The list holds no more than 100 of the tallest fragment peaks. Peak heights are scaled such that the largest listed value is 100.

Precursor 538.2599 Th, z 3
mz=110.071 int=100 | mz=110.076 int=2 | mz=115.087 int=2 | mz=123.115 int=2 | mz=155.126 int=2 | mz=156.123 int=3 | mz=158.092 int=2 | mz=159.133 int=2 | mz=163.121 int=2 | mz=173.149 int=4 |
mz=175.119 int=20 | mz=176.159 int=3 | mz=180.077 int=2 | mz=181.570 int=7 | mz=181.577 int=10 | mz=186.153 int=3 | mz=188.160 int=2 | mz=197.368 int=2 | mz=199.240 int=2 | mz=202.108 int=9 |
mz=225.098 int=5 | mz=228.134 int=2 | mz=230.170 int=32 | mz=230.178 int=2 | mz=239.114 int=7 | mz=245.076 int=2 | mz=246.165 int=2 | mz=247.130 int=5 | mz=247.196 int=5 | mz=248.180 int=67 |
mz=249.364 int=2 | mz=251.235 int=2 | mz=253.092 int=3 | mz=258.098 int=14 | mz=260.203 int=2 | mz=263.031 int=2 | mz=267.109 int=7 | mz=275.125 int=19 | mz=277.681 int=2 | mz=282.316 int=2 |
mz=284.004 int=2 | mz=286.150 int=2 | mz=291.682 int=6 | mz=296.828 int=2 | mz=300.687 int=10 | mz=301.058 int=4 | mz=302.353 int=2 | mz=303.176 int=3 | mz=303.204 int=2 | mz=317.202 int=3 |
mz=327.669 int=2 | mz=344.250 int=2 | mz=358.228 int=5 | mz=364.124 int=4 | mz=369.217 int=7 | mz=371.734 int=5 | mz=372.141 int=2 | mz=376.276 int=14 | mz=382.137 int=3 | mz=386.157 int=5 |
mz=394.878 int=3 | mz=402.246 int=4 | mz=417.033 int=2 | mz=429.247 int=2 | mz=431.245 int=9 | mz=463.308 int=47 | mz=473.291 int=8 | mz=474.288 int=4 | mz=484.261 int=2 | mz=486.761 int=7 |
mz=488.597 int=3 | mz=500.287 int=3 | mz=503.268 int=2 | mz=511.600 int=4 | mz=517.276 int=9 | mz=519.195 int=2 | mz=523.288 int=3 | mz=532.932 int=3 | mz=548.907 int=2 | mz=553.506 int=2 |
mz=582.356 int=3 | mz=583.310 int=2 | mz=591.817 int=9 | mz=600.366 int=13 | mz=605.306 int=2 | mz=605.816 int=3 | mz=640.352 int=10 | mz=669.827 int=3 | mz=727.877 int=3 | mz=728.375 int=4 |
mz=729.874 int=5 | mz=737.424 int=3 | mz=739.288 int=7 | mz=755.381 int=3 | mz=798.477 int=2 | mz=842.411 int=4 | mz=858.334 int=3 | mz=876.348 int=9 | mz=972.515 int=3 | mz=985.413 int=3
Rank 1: HHEDEIDHHSK[TMT6plex] [99%]
Mods: a TMT 6/10/11-plex tag on K11
Elemental formula: C65[13C]4H102N21[15N]O23
Precursor mass error: -0.9 ppm
From protein: ATPase inhibitor, mitochondrial (Atp5if1, O35143)
Observed mass: 1611.758 Da
Stretches of unproven order: E5-D7
Peaks accounted for: 110.071 -> H immonium, 230.170 -> whole tag, 247.130 -> a2, 275.125 -> b2, 291.682 -> y3-H2O 2+, 300.687 -> y3 2+, 364.124 -> int HED-H2O, 369.217 -> y4 2+, 376.276 -> y1, 382.137 -> int HED, 386.157 -> b3-H2O, 463.308 -> y2, 519.195 -> b4, 582.356 -> y3-H2O, 600.366 -> y3, 605.306 -> y8 2+, 669.827 -> y9 2+, 737.424 -> y4, 858.334 -> b7-H2O, 876.348 -> b7

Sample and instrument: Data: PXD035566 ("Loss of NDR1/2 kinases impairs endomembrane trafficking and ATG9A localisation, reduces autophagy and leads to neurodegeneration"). Sample origin: Mus musculus. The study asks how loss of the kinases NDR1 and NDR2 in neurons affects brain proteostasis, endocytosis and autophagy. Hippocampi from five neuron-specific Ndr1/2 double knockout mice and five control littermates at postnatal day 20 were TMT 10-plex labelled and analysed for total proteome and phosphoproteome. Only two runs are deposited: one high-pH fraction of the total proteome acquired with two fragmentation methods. Hippocampus lysis, trypsin digestion, TMT 10-plex labelling, pooling, C18 cleanup, sequential TiO2/Fe-NTA phosphoenrichment (flow-through for total proteome), high-pH reversed-phase fractionation; DDA on Orbitrap Eclipse with HCD MS2 or SPS MS3. The sample: strain: C57BL/6J background; material: hippocampus; time: postnatal day 20; extract: total proteome (phospho-enrichment flow-through), high-pH reversed-phase fraction; tmt mix: 5 control and 5 Ndr1/2 double knockout hippocampi; fraction: high-pH fraction 4. The digesting enzyme was trypsin. Instrument = Orbitrap Eclipse; fragmentation = HCD.